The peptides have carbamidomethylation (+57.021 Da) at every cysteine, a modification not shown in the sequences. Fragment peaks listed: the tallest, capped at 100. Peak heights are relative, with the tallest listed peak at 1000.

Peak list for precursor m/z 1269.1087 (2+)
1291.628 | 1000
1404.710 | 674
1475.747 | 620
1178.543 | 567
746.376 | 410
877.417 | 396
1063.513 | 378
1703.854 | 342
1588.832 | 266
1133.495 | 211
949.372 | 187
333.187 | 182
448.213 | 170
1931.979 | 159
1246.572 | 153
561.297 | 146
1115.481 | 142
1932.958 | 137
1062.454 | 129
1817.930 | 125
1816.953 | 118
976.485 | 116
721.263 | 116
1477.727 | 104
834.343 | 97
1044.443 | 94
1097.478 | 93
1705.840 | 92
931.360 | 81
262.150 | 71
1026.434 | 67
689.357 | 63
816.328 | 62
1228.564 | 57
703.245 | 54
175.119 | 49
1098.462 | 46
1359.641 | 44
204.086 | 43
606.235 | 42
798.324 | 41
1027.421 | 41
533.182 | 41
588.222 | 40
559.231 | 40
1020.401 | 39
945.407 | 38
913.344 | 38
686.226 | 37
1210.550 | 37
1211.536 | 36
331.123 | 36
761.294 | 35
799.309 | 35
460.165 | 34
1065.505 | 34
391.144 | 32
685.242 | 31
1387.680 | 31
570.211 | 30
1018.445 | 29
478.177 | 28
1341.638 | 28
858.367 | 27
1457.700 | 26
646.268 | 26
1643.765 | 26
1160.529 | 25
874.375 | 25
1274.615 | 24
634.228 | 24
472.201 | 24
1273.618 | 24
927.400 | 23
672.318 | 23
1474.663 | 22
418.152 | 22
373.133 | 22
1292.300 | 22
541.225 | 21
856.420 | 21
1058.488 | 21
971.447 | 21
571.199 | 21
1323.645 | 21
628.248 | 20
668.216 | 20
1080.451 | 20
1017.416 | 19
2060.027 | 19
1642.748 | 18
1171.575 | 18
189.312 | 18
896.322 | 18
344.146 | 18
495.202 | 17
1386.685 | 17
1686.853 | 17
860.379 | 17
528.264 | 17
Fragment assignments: 175.119 is y1, 262.150 is y2, 331.123 is internal DSQ, 333.187 is y3, 344.146 is internal DLD, 373.133 is b4-H2O, 391.144 is b4, 418.152 is internal SDSQ, 448.213 is y4, 460.165 is b5-H2O, 472.201 is internal QDLD, 478.177 is b5, 561.297 is y5, 588.222 is b6-H2O, 606.235 is b6, 689.357 is y6, 703.245 is b7-H2O, 721.263 is b7, 746.376 is y7, 816.328 is b8-H2O, 834.343 is b8, 877.417 is y8, 931.360 is b9-H2O, 949.372 is b9, 976.485 is y9, 1044.443 is b10-H2O, 1062.454 is b10, 1063.513 is y10, 1115.481 is b11-H2O, 1133.495 is b11, 1160.529 is y11-H2O, 1178.543 is y11, 1228.564 is b12-H2O, 1246.572 is b12, 1273.618 is y12-H2O, 1274.615 is y12-H2O M+1, 1291.628 is y12, 1341.638 is b13-H2O, 1387.680 is y13-NH3, 1404.710 is y13, 1475.747 is y14, 1588.832 is y15, 1643.765 is b16-NH3, 1703.854 is y16, 1816.953 is y17, 1931.979 is y18, 2060.027 is y19
Assignment: STSDSQDLDLAILDSVMGQLDASR (99%)
Mods: none
Calculated mass: 2536.1963 Da
Precursor error: +2.6 ppm
Explained intensity: 80%
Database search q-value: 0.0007

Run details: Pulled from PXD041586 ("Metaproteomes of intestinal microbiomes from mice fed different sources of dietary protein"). Experimental condition: strain: C57BL/6J; material: feces; treatment: 20% casein protein diet. The proteins underwent trypsin digestion. For these measurements the instrument was Q Exactive HF and fragmentation was done by HCD.